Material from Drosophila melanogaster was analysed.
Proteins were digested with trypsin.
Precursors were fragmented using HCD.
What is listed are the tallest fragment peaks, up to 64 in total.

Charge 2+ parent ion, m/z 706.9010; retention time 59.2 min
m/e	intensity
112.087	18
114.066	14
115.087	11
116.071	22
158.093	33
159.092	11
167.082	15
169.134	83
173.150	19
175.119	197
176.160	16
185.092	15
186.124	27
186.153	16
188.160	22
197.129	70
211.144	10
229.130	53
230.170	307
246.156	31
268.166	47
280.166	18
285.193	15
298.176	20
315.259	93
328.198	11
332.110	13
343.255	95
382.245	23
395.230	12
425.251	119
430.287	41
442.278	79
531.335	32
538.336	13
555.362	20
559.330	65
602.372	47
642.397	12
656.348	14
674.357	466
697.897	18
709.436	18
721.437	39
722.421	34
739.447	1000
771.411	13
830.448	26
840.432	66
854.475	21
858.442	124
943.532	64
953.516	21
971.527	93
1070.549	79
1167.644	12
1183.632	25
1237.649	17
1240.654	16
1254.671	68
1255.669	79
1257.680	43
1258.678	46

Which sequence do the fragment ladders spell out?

The precursor sits at m/z 706.9010 with charge 2+, so the neutral mass is 1411.787 Da.

y ladder from the C-terminus, baseline water + proton = 19.018:
y1 175.119: +156.101 = R
y2 246.156: +71.037 = A
y4 442.278: +196.122 = perhaps P + V (order unknown)
y5 555.362: +113.084 = L/I
y6 642.397: +87.035 = S
y7 739.447: +97.050 = P
y8 854.475: +115.028 = D
y10 1070.549: +216.074 = perhaps D + T, or E + S (order unknown)
Spacing between the final y ion and MH+: 342.25 = L/I with the terminal +229.16

Start at 1.007 (a proton) and follow the b series from the N-terminus:
b1 343.255: +342.248 = L/I with the terminal +229.16
b2 430.287: +87.032 = S
b3 559.330: +129.043 = E
b4 674.357: +115.027 = D
b5 771.411: +97.054 = P
b6 858.442: +87.031 = S
b7 971.527: +113.085 = L/I
b9 1167.644: +196.117 = perhaps P + V (order unknown)
Delta (MH+ - H2O - last b): 227.14 = perhaps A + R, or L/I + N, or Q + V (order unknown)

The steps fix (tmt)-LSEDPSL[gap 196.117]AR, where a mass stands for residues that they leave open. Read L as L or I.

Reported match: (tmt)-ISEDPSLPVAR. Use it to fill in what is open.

PV weighs 196.121, for the gap of 196.117.
Its calculated mass is 1411.787 Da, and the precursor gives 1411.787.

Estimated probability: 99%
Annotated peaks: y7 = 739.447; b4 = 674.357; intact tag = 230.170; y1 = 175.119; b6 = 858.442; y4-17 = 425.251; b1 = 343.255; a1 = 315.259; b7 = 971.527; internal PV-28 = 169.134; y4 = 442.278; y10 = 1070.549; internal PV = 197.129; b6-18 = 840.432; b3 = 559.330; a7 = 943.532; y2-17 = 229.130; internal PVA = 268.166; b2 = 430.287; y7-18 = 721.437; y7-17 = 722.421; y1-17 = 158.093; a3 = 531.335; y2 = 246.156; a6 = 830.448; b7-18 = 953.516; y8 = 854.475; internal PSL = 298.176; y5 = 555.362; internal PSL-18 = 280.166; imm. R-17 = 112.087; precursor-18^2+ = 697.897; internal PS = 185.092; internal PS-18 = 167.082; b4-18 = 656.348; internal SED = 332.110; y5-17 = 538.336; b5 = 771.411; y6 = 642.397; b9 = 1167.644; internal PSLP = 395.230; y3-17 = 328.198; internal LP = 211.144